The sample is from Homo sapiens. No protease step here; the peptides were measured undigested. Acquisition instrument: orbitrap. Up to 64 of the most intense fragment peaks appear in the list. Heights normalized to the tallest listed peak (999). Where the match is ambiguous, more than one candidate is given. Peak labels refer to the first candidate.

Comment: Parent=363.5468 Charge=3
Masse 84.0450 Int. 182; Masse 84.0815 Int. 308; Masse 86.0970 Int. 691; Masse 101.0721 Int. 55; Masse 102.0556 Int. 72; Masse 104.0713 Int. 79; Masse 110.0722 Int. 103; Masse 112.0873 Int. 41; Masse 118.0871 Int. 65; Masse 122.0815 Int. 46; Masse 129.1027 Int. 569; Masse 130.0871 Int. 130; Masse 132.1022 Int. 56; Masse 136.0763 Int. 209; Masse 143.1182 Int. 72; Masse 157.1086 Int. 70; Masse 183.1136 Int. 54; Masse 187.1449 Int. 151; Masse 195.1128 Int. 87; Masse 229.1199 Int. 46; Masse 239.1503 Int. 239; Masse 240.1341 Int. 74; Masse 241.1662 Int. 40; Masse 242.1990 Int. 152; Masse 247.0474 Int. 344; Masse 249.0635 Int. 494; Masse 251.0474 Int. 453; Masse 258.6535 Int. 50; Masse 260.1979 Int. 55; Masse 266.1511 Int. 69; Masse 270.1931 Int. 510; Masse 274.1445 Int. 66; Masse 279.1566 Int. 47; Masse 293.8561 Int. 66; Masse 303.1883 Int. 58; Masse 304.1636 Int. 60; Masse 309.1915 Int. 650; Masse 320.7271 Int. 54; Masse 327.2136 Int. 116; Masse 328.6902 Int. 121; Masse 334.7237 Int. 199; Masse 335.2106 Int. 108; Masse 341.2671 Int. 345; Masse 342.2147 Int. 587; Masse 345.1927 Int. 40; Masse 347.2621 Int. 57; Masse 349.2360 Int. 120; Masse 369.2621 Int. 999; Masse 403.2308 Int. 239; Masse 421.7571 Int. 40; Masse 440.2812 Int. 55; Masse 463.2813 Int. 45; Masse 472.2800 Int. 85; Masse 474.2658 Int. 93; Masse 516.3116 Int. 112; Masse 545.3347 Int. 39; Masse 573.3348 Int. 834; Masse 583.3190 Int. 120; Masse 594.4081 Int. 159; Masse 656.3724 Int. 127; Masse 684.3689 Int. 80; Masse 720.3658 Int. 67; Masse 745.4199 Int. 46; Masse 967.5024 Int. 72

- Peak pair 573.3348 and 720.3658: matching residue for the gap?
  They sit 147.0310 apart, and that matches methionine (M) with oxidation (residue mass 147.0354).

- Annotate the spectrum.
  118.0871: y1, 403.2308: y3, 516.3116: y4, 573.3348: y5, 720.3658: y6, 270.1931: b2, 369.2621: b3, 258.6535: b4++, 421.7571: b7++, 229.1199: y2-H2O, 656.3724: y6-CH4SO, 242.1990: a2, 341.2671: a3, 342.2147: parent-CH4SO+++, 327.2136: internal GLR, 84.0450: immonium E-H2O, 86.0970: immonium L/I, 102.0556: immonium E, 112.0873: immonium R-NH3

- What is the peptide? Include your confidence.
  1) RLVM[Oxidation]GLREV (very strong)